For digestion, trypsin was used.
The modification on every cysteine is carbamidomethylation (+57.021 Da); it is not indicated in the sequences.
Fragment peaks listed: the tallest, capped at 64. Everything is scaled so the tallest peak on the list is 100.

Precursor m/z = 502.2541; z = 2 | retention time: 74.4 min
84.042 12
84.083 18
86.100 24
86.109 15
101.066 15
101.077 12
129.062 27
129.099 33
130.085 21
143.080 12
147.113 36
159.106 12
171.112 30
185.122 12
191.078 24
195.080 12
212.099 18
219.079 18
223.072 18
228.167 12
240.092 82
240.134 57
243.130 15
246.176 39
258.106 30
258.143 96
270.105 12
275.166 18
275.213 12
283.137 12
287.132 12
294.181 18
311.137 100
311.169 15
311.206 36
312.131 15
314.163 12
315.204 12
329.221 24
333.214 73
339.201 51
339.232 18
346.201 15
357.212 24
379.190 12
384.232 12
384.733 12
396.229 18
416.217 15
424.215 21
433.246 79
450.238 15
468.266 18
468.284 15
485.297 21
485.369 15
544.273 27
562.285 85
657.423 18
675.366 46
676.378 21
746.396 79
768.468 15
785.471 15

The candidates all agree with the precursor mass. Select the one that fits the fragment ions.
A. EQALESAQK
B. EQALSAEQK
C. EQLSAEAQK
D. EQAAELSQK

It's A: EQALESAQK. The matched b and y ions number 8 for A, 6 for B, 5 for C and 5 for D.

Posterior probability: 0.99
Peak annotations: 84.042 (immonium E-H2O), 129.099 (y1-H2O), 130.085 (y1-NH3), 147.113 (y1), 240.092 (b2-H2O), 243.130 (internal LE), 258.106 (b2), 258.143 (y2-NH3), 275.166 (y2), 287.132 (internal SAQ), 311.137 (b3-H2O), 312.131 (b3-NH3), 346.201 (y3), 416.217 (y4-NH3), 424.215 (b4-H2O), 433.246 (y4), 544.273 (y5-H2O), 562.285 (y5), 675.366 (y6), 676.378 (y6 iso1), 746.396 (y7)